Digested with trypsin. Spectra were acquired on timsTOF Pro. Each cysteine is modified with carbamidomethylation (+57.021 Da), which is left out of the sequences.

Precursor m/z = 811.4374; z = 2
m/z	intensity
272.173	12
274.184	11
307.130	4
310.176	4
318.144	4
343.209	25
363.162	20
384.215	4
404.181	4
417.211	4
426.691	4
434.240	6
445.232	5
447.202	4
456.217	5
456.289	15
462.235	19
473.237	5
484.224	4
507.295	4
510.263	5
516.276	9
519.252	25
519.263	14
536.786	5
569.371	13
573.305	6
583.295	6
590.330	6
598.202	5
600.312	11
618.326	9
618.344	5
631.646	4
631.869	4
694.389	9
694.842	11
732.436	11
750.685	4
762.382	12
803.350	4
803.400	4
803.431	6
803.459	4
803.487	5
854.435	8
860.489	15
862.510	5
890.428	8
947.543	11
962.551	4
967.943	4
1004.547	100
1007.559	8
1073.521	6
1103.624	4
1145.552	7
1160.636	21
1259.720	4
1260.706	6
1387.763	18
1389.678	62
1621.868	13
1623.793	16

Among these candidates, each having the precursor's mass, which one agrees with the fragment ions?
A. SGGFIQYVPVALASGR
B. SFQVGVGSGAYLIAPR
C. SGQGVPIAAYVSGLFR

Option: B; peptide: SFQVGVGSGAYLIAPR.

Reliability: 99%
Fragment matches:
ion	m/z
y2	272.17
y3	343.21
b3	363.16
a4	434.24
y4	456.29
b4	462.24
b5	519.25
y5	569.37
a6	590.33
b6-18	600.31
b6	618.33
y14^2+	694.39
y6	732.44
b8	762.38
y7	803.49
y8	860.49
b10	890.43
y9	947.54
y10	1004.55
y11	1103.62
y12	1160.64
y13	1259.72
y14	1387.76
precursor	1621.87